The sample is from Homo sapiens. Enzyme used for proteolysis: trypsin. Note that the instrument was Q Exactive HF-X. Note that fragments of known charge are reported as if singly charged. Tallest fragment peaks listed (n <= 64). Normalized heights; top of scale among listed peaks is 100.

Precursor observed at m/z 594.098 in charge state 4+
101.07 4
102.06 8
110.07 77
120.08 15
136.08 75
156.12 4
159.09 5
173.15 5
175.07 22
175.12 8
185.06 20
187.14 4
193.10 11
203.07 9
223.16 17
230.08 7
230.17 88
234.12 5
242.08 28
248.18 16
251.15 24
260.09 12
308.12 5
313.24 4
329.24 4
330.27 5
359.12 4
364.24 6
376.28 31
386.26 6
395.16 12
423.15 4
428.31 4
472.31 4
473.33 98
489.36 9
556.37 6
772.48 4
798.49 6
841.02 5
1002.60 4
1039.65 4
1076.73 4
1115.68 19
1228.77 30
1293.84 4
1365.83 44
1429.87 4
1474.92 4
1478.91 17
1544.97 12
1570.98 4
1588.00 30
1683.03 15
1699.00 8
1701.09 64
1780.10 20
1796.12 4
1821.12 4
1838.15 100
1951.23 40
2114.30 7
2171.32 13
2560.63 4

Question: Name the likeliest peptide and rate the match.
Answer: DSGYLHLLYK[+229.1629]RPLDPK[+229.1629]
Certainty: 0.99

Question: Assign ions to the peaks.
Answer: 376.28 [y(1) +K[+229.1629]] | 473.33 [y(2) +P] | 798.49 [y(5) +PLD] | 1474.92 [y(8) +YK[+229.1629]R] | 1588.00 [y(9) +L] | 1701.09 [y(10) +L] | 1838.15 [y(11) +H] | 1951.23 [y(12) +L] | 2114.30 [y(13) +Y] | 2171.32 [y(14) +G] | 203.07 [b(2) +DS] | 260.09 [b(3) +G] | 423.15 [b(4) +Y] | 1293.84 [y(7)-H2O] | 1570.98 [y(9)-NH3] | 1821.12 [y(11)-NH3] | 185.06 [b(2)-H2O] | 242.08 [b(3)-H2O] | 175.07 [a(2)] | 395.16 [a(4)] | 223.16 [internal-LH-CO] | 251.15 [internal-LH] | 308.12 [internal-SGY] | 364.24 [internal-LHL] | 110.07 [imm(H)] | 136.08 [imm(Y)] | 230.17 [tag ion]

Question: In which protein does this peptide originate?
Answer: Nuclear pore complex protein Nup214 (NUP214, P35658), residues 791 to 806.

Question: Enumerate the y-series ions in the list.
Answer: y1, y2, y5, y8, y9, y10, y11, y12, y13 and y14.

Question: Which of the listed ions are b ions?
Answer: b2, b3 and b4.

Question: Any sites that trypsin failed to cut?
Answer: The sequence shows 1: after K10.